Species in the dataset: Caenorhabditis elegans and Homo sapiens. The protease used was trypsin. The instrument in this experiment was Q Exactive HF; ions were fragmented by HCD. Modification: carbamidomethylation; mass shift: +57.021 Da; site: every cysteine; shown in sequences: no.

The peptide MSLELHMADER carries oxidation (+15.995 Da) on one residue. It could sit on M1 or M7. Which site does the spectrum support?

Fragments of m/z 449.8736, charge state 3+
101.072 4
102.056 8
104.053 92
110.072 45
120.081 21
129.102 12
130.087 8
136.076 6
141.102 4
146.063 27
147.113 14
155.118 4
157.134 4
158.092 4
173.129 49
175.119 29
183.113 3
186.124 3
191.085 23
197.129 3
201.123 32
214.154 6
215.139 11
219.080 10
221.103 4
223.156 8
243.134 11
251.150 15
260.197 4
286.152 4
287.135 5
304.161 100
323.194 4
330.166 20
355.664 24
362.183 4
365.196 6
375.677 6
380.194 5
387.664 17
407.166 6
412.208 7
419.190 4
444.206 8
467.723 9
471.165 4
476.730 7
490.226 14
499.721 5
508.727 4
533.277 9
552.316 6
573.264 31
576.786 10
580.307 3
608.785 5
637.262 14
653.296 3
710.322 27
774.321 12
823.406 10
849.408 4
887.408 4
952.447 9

Placement on M7 fits y6^2+ at 387.664, y5 at 637.262 and y6 at 774.321; placement on M1 does not. Site = M7; peptide = MSLELHM(+15.99)ADER.

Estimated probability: 99%
Marked peaks:
102.06: immonium E
104.05: immonium M
110.07: immonium H
158.09: y1-NH3
173.13: int. SL-CO
175.12: y1
183.11: int. SL-H2O
191.09: a2
201.12: int. SL
215.14: int. LE-CO
219.08: b2
223.16: int. LH-CO
243.13: int. LE
251.15: int. LH
286.15: y2-H2O
287.14: y2-NH3
304.16: y2
330.17: int. SLE
355.66: y6-CH4SO^2+
362.18: int. ELH-H2O
380.19: int. ELH
387.66: y6^2+
412.21: y7-CH4SO^2+
419.19: y3
444.21: y7^2+
471.17: int. HM(+15.99)AD
476.73: y8-CH4SO^2+
490.23: y4
499.72: y8-H2O^2+
508.73: y8^2+
573.26: y5-CH4SO
576.79: y10-CH4SO^2+
608.79: y10^2+
637.26: y5
710.32: y6-CH4SO
774.32: y6
823.41: y7-CH4SO
887.41: y7
952.45: y8-CH4SO